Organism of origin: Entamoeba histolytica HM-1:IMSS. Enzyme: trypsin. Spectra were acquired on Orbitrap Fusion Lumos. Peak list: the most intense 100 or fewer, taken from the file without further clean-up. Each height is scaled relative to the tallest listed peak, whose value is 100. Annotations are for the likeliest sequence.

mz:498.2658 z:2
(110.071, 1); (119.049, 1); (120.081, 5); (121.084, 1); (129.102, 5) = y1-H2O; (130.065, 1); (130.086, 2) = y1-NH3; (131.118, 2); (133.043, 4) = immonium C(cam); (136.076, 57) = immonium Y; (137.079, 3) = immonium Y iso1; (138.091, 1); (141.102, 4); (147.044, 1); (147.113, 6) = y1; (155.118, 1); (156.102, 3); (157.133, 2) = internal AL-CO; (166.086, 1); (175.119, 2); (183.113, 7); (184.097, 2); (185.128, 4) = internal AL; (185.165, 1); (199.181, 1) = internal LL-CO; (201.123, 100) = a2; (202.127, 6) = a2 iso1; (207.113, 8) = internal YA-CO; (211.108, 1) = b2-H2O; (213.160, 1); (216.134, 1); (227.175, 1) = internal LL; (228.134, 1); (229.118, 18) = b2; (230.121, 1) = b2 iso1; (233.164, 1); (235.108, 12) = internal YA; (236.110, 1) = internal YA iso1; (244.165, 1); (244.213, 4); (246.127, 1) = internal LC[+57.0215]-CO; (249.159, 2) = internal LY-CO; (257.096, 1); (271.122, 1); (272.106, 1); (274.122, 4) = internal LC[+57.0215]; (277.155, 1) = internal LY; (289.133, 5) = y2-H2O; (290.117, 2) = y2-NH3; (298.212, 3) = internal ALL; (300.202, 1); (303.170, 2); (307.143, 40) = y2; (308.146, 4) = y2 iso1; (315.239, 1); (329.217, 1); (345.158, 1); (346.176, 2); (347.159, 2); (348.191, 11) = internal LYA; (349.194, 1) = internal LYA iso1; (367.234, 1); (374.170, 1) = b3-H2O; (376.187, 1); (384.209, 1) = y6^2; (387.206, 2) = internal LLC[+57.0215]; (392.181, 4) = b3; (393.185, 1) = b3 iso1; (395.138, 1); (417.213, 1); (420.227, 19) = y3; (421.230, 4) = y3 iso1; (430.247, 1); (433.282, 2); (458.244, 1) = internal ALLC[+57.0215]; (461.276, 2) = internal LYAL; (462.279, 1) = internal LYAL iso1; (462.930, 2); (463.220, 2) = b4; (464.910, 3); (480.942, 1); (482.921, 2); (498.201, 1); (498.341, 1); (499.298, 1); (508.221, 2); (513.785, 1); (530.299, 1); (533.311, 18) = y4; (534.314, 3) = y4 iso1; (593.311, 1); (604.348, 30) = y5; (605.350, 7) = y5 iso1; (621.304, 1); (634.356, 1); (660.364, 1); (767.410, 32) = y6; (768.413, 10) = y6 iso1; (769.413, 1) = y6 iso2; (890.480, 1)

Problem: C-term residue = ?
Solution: Lysine, K.

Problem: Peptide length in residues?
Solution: Residues: 8.

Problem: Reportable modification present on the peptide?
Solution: Yes. Modification list: carbamidomethylation on C7.

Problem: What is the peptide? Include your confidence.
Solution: DLYALLC[+57.0215]K, probability 99%

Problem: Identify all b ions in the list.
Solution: b2, b3 and b4.

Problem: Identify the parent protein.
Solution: AP complex subunit sigma (EHI_103550, A0A8U0WPQ7), residues 34 to 41.